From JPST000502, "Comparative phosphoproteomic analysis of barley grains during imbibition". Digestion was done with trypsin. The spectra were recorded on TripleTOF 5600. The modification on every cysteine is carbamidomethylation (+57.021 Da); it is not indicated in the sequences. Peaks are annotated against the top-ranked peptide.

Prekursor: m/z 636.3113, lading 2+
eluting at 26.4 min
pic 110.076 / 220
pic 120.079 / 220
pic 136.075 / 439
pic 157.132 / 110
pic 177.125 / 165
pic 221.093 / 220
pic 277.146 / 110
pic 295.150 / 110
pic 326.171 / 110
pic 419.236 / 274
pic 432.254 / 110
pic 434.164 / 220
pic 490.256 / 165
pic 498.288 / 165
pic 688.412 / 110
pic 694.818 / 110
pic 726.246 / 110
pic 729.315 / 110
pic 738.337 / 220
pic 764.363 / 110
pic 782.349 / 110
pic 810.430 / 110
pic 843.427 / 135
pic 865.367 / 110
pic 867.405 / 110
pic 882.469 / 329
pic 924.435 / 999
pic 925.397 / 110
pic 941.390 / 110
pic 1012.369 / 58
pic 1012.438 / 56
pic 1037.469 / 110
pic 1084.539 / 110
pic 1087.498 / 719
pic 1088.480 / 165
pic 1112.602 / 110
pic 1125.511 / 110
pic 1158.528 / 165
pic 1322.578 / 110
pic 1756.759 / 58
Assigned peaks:
m/z 867.405: y7
m/z 924.435: y8 +G
m/z 1087.498: y9 +Y
m/z 1158.528: y10 +A
m/z 865.367: b8
m/z 1012.438: b9 +F
m/z 1125.511: b10 +I
m/z 157.132: a2
m/z 221.093: int(YG)
m/z 120.079: immonium F
m/z 136.075: immonium Y
Peptide: LAYGEDSEFIK - 99%
PTMs: none; Molecular formula: C58H86N12O20; Precursor mass error: -0.1 ppm; Bond coverage: 7 of 10; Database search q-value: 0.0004; Observed mass: 1270.608 Da; Residues whose order the peaks leave open: E5-E8